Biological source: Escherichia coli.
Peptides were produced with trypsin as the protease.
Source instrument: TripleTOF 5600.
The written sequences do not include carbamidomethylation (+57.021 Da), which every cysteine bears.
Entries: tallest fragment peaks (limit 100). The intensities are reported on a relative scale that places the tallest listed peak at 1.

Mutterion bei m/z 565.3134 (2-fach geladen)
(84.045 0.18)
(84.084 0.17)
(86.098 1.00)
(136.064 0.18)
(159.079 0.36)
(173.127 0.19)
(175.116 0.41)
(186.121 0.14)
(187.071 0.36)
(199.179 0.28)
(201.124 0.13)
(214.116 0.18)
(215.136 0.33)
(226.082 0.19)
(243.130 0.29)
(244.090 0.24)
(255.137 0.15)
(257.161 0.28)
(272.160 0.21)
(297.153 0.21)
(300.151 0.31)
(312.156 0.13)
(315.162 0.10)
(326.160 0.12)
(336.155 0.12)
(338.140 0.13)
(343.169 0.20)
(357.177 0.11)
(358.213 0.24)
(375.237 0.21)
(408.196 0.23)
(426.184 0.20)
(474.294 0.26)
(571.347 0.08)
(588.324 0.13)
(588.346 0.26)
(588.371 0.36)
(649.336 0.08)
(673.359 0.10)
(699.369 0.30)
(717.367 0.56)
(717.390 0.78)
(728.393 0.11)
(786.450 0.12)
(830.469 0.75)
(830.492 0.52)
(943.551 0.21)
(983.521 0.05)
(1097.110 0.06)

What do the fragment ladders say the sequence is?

The precursor ion at m/z 565.3134 carries charge 2+, so its neutral mass is 1128.612 Da.

y series | from C-terminus | start H2O + H+ (19.018):
y1 175.116: +156.098 = R
y3 375.237: +200.121 = tentatively L/I + S, or T + V, order unknown
y4 474.294: +99.057 = V
y5 588.346: +114.052 = N
y6 717.390: +129.044 = E
y7 830.469: +113.079 = L/I
y8 943.551: +113.082 = L/I
Gap from the last y ion to MH+: 186.07 = tentatively W, or A + D, or E + G, order unknown

Beginning at a proton (1.007), read the b ions from the N-terminus:
b 187.071: +186.064 = tentatively W, or A + D, or E + G, order unknown
b 300.151: +113.080 = L/I

That gives <186.064>LLENV<200.121>R; these steps do not settle the rest. Read L as L or I.

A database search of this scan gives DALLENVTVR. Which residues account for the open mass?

Gap 186.064 -> DA (186.064)
Gap 200.121 -> TV (200.116)
Its calculated mass is 1128.614 Da, and the precursor gives 1128.612.

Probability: 0.99
Annotated peaks: 175.116 [y1], 375.237 [y3], 474.294 [y4], 588.346 [y5], 717.390 [y6], 830.469 [y7], 943.551 [y8], 187.071 [b2], 300.151 [b3], 257.161 [y2-NH3], 358.213 [y3-NH3], 699.369 [y6-H2O], 159.079 [a2], 272.160 [a3], 173.127 [VT-CO internal], 201.124 [VT internal], 214.116 [NV internal], 215.136 [LE-CO internal], 226.082 [EN-H2O internal], 243.130 [LE internal], 244.090 [EN internal], 297.153 [NVT-H2O internal], 315.162 [NVT internal], 357.177 [LEN internal], 84.045 [imm(E-H2O)], 86.098 [imm(L/I)]